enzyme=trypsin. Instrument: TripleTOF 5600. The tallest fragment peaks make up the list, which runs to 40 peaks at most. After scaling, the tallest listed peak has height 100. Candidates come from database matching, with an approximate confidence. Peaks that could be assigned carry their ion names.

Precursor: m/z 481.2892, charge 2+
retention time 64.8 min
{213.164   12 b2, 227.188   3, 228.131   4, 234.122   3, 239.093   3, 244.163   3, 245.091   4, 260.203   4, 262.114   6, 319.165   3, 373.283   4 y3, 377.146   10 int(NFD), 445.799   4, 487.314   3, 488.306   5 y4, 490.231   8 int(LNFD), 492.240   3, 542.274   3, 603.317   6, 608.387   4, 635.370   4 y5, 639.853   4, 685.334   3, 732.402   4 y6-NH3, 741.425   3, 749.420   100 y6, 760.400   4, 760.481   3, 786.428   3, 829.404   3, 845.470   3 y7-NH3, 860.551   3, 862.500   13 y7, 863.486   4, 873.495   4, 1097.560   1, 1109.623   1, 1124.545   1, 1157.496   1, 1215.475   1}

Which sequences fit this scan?
VLNFDLIK, almost certain, 99%

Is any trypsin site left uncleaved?
Missed sites: 0.

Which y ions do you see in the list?
y3, y4, y5, y6 and y7.

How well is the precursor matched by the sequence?
theoretical_mz=481.2895; error=-0.6 ppm.

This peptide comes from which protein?
Collagen, type XII, alpha 1b (A0A8C7UMG7), residues 286 to 293; it is shared, with other genes numbering 8.